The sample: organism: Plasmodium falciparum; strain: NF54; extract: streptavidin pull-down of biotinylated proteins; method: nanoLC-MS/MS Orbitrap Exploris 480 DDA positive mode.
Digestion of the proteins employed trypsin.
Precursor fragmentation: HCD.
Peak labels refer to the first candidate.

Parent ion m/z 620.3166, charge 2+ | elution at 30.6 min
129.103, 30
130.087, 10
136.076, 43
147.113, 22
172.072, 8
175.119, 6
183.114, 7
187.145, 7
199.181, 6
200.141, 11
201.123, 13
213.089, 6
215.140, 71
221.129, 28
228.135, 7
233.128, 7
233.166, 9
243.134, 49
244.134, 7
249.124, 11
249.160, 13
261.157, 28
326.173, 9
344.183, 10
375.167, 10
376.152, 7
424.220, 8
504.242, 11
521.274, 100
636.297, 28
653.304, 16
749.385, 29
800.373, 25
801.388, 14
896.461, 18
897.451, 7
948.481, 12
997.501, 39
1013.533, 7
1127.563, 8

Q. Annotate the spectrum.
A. 147.113 y1 +K, 261.157 y2 +N, 424.220 y3 +Y, 521.274 y4 +P, 636.297 y5 +D, 749.385 y6 +L, 896.461 y7 +F, 997.501 y8 +T, 243.134 b2 +LE, 344.183 b3 +T, 129.103 y1-H2O, 130.087 y1-NH3, 504.242 y4-NH3, 326.173 b3-H2O, 215.140 a2, 213.089 DP internal, 221.129 TF-CO internal, 249.124 TF internal, 375.167 PYN internal, 376.152 DPY internal, 136.076 imm. Y

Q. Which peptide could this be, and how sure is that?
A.
1) LETFLDPYNK - 0.99

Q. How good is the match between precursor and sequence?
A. The calculated m/z comes out at 620.3164, for an error of +0.3 ppm.

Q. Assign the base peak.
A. m/z 521.274 corresponds to y4, i.e. the last 4 residues (PYNK), charge 1+.

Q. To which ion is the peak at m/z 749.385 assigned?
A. That's y6 at m/z 749.385, in other words the last 6 residues (LDPYNK), charge 1+.